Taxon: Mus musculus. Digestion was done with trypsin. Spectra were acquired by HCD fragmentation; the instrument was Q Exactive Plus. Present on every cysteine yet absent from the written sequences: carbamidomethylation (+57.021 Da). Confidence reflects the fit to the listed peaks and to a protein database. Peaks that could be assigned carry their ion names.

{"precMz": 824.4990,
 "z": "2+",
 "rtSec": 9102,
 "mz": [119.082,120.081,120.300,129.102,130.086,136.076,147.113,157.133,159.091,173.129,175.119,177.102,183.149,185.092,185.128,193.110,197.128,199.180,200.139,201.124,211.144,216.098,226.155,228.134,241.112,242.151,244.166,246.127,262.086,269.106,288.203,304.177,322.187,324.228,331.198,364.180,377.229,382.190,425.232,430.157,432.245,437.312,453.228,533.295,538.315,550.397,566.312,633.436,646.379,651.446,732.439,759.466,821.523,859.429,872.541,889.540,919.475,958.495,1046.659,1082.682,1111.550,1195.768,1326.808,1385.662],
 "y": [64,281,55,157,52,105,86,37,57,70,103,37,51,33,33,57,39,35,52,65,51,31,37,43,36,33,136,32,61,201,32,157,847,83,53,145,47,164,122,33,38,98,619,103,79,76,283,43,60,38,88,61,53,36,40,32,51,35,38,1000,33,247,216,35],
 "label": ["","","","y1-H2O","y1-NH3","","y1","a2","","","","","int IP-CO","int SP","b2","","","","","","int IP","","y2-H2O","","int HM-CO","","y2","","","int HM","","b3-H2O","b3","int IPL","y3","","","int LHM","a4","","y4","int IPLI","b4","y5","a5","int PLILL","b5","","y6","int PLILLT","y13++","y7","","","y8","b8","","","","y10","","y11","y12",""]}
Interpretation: ALHMIPLILLTTSPK
Estimated confidence: 0.99
Molecular formula: C77H134N18O19S; Calculated monoisotopic mass: 1646.9793 Da; Bond coverage: 12 of 14; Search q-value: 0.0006; Termini: one end was not made by the enzyme; Residues whose order the peaks leave open: A1-L2, P6-L7